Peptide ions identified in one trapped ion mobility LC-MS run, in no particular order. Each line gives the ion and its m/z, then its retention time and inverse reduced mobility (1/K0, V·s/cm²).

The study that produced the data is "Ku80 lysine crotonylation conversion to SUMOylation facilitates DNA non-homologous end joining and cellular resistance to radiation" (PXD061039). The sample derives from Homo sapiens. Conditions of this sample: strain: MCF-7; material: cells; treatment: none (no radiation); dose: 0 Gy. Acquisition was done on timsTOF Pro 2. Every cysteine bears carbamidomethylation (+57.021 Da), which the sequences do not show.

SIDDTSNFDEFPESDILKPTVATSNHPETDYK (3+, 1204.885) RT 56.4 min; 1/K0 = 1.120
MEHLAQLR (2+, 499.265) RT 8.7 min; 1/K0 = 0.871
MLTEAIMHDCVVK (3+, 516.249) RT 34.3 min; 1/K0 = 0.835
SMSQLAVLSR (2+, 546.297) RT 30.6 min; 1/K0 = 0.882
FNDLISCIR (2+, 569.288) RT 40.7 min; 1/K0 = 0.910
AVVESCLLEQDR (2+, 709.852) RT 28.7 min; 1/K0 = 0.986
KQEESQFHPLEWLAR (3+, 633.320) RT 43.7 min; 1/K0 = 0.888
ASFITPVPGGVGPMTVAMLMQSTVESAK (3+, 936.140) RT 87.8 min; 1/K0 = 1.009
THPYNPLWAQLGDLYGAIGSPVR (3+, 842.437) RT 79.5 min; 1/K0 = 0.973
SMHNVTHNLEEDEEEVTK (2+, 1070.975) RT 19.3 min; 1/K0 = 1.198
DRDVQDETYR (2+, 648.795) RT 5.7 min; 1/K0 = 0.933
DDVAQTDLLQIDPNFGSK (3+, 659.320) RT 64.5 min; 1/K0 = 0.813
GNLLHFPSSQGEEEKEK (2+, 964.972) RT 17.6 min; 1/K0 = 1.169
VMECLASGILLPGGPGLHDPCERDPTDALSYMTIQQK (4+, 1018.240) RT 75.0 min; 1/K0 = 1.019
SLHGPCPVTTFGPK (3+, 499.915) RT 22.1 min; 1/K0 = 0.846
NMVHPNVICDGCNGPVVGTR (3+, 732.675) RT 27.8 min; 1/K0 = 0.888
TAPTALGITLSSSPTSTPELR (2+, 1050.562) RT 55.4 min; 1/K0 = 1.259
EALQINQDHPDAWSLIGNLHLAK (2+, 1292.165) RT 66.1 min; 1/K0 = 1.343
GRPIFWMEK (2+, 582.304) RT 28.8 min; 1/K0 = 0.924
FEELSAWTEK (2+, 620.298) RT 37.0 min; 1/K0 = 0.944
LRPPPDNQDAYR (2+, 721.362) RT 7.8 min; 1/K0 = 0.996
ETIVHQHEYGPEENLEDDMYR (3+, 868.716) RT 30.4 min; 1/K0 = 0.975
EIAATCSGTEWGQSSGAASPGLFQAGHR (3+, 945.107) RT 40.0 min; 1/K0 = 1.162
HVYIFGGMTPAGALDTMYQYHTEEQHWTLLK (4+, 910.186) RT 75.3 min; 1/K0 = 1.141
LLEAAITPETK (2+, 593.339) RT 27.8 min; 1/K0 = 0.912
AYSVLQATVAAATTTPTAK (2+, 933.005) RT 52.9 min; 1/K0 = 1.277
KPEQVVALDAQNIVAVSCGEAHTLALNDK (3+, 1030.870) RT 59.4 min; 1/K0 = 1.229
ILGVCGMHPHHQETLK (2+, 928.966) RT 10.1 min; 1/K0 = 1.174
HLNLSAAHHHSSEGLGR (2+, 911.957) RT 5.4 min; 1/K0 = 1.144
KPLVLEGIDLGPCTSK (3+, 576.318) RT 45.2 min; 1/K0 = 0.826
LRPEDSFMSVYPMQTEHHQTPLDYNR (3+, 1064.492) RT 44.4 min; 1/K0 = 1.079
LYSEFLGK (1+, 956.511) RT 30.1 min; 1/K0 = 1.169
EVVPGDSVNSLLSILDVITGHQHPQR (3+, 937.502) RT 85.2 min; 1/K0 = 1.093
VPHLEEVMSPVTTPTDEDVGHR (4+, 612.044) RT 37.4 min; 1/K0 = 0.898
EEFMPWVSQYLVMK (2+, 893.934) RT 81.0 min; 1/K0 = 1.118
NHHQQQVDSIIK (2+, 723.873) RT 5.9 min; 1/K0 = 1.016
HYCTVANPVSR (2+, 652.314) RT 7.6 min; 1/K0 = 0.960
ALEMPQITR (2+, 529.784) RT 32.9 min; 1/K0 = 0.867
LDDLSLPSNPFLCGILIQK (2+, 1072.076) RT 83.4 min; 1/K0 = 1.244
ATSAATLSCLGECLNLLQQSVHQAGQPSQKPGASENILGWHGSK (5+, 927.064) RT 70.4 min; 1/K0 = 1.094
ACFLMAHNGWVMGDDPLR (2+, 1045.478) RT 59.5 min; 1/K0 = 1.271
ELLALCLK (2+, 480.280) RT 47.3 min; 1/K0 = 0.844
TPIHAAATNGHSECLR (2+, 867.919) RT 6.1 min; 1/K0 = 1.151
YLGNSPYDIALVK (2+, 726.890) RT 49.1 min; 1/K0 = 1.029
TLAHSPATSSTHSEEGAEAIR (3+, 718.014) RT 7.3 min; 1/K0 = 0.907
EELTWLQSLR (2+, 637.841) RT 58.2 min; 1/K0 = 0.964